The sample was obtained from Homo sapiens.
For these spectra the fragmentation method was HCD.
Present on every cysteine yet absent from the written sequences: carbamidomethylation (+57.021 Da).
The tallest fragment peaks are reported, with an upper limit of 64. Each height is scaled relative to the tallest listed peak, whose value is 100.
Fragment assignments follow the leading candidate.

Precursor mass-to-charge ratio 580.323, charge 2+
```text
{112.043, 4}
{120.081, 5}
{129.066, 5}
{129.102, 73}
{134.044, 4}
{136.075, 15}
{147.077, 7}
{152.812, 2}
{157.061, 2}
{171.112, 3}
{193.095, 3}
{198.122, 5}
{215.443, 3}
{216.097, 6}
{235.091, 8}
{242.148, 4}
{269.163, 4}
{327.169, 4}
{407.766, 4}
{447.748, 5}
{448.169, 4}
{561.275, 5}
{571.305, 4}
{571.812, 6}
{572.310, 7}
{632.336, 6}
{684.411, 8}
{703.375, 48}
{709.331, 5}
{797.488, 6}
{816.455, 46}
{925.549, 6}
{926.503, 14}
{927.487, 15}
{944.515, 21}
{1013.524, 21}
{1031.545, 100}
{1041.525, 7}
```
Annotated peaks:
* 1031.545 = y9
* 703.375 = y6
* 816.455 = y7
* 944.515 = y8
* 1013.524 = y9-H2O
* 927.487 = y8-NH3
* 926.503 = y8-H2O
* 684.411 = b6
* 235.091 = y2
* 572.310 = parent-NH3++ M+1
* 797.488 = b7
* 632.336 = y5
* 925.549 = b8
* 571.812 = parent-NH3++
* 216.097 = SQ internal
* 198.122 = b2-H2O
* 242.148 = QL internal
* 327.169 = b3-NH3
* 134.044 = y1
Candidates, best first: {"KSQLARIQTD": "very strong, 99%"}
Modified residues: none
Calculated monoisotopic mass: 1158.6357 Da
Share of listed intensity explained: 68%
Bonds covered: 9 of 9
Observed mass: 1158.631 Da